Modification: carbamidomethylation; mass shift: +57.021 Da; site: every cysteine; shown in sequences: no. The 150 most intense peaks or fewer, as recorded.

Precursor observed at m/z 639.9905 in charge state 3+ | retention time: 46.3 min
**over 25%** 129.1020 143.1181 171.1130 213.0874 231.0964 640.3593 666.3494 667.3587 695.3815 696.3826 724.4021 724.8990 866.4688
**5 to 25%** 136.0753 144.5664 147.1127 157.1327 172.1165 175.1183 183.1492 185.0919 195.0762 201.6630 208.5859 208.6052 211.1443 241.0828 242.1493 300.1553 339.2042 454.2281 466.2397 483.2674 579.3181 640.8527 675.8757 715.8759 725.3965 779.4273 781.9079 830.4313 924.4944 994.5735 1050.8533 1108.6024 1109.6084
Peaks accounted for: 175.1183 (y1), 466.2397 (y3), 579.3181 (y4), 666.3494 (y5), 779.4273 (y6), 866.4688 (y7), 994.5735 (y8), 675.8757 (y11²⁺), 724.4021 (y12²⁺), 781.9079 (y13²⁺), 830.4313 (y14²⁺), 715.8759 (y12-NH3²⁺), 241.0828 (b2-H2O), 231.0964 (a2), 183.1492 (int(PL-CO)), 185.0919 (int(PD-CO)), 211.1443 (int(PL)), 213.0874 (int(PD)), 242.1493 (int(LQ)), 454.2281 (int(DPLQ)), 136.0753 (imm(Y)), 667.3587 (y5 isotope), 724.8990 (y12²⁺ isotope), 725.3965 (y12²⁺ 2nd isotope)
Possible peptides:
1) EEPDPLQDKSISLYQR, 0.99
Molecular formula: C83H132N22O30; Matched intensity: 57%; Cleavages seen: 11 of 15; Source protein: Protein FAM210A (FAM210A, Q96ND0); Position in protein: 110-125; Organism: Homo sapiens; Neutral mass: 1916.950 Da

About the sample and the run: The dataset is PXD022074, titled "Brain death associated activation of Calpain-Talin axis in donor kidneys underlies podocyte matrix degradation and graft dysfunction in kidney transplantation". Organism(s): Homo sapiens. Conditions of this sample: run type: fraction series; material: kidney cortex biopsy, pooled; fraction: gel slice 21. The proteins had been digested by trypsin. The instrument used was Q Exactive HF.